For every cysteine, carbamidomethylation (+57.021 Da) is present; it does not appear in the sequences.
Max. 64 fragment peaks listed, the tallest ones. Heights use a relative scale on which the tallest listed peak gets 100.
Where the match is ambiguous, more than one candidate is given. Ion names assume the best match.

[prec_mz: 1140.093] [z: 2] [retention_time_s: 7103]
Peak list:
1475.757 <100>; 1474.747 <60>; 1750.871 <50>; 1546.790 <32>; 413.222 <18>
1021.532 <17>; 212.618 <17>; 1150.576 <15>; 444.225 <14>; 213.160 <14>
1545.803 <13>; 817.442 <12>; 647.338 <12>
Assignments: 213.160 b2; 413.222 b4-H2O; 647.338 y6; 817.442 y8; 1021.532 y10; 1150.576 y11; 1474.747 y14; 1475.757 y14 13C; 1545.803 y15
Suggested sequence: VLMSVGFAPNIEGFGLENTGVK
Confidence: 90%
Molecular formula: C103H163N25O31S
Calculated monoisotopic mass: 2278.1668 Da
Intensity explained: 70%
Cleavages seen: 7 of 21
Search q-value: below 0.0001
Protein: Dihydrolipoyl dehydrogenase (lpdA, A0ACD4B9U1)
Position in protein: 264-285

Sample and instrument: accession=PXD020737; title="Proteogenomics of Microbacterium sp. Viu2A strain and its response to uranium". Origin (species): Microbacterium sp. The sample: strain: Viu2A. Digestion enzyme: trypsin. The mass spectrometer was Q Exactive HF.